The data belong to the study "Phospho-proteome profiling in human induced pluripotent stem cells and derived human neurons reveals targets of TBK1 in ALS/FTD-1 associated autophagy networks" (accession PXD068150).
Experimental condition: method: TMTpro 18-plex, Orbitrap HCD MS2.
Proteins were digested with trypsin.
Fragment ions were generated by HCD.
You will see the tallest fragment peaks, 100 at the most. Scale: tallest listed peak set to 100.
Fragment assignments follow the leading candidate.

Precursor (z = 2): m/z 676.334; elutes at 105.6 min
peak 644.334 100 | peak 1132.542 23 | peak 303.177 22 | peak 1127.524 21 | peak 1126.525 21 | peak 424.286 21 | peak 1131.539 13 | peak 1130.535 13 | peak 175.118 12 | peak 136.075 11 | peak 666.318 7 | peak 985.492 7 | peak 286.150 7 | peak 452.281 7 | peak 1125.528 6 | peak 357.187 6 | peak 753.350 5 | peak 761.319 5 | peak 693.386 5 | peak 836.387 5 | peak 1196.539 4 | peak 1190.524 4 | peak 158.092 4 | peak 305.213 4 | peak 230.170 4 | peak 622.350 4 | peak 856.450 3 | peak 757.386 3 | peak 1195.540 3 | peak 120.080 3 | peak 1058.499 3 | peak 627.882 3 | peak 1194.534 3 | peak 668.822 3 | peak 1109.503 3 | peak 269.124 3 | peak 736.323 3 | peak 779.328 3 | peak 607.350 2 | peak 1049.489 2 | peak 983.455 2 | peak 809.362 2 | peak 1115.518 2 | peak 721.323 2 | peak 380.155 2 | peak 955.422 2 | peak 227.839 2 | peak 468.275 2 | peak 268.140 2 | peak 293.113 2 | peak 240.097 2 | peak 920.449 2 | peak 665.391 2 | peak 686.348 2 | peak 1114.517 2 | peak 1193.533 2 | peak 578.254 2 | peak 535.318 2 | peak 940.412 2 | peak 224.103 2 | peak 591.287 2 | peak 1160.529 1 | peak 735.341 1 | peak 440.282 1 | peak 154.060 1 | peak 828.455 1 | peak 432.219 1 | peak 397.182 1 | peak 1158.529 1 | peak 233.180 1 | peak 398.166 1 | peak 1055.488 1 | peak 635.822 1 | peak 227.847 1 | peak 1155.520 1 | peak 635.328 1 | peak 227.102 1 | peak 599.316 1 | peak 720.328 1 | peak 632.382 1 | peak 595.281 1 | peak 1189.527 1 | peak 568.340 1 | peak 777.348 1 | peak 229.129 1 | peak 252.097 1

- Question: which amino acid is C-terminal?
  R, arginine.

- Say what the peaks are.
  - 175.118: y_1
- 303.177: y_2
- 432.219: y_3
- 595.281: y_4
- 666.318: y_5
- 753.350: y_6
- 452.281: b_1
- 599.316: b_2
- 686.348: b_3
- 757.386: b_4
- 920.449: b_5
- 1049.489: b_6
- 158.092: y_1-NH3
- 286.150: y_2-NH3
- 578.254: y_4-NH3
- 735.341: y_6-H2O
- 736.323: y_6-NH3
- 836.387: y_7-CH4SO
- 535.318: b_2-CH4SO
- 622.350: b_3-CH4SO
- 693.386: b_4-CH4SO
- 856.450: b_5-CH4SO
- 985.492: b_6-CH4SO
- 1160.529: b_7-NH3
- 424.286: a_1
- 644.334: parent-CH4SO++
- 120.080: imm F
- 136.075: imm Y
- 305.213: cleaved tag

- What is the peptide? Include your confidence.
  [+304.2071]-FM[+15.9949]SAYEQR
Reliability: firm, 99%
Alternatives: nothing close

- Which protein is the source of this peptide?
  Splicing factor 3A subunit 2 (SF3A2, Q15428), residues 151 to 158.

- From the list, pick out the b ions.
  b1, b2, b3, b4, b5 and b6.

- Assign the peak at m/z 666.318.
  The m/z 666.318 peak is y_5, meaning the last 5 residues (AYEQR), charge 1+.

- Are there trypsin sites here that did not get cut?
  None were missed.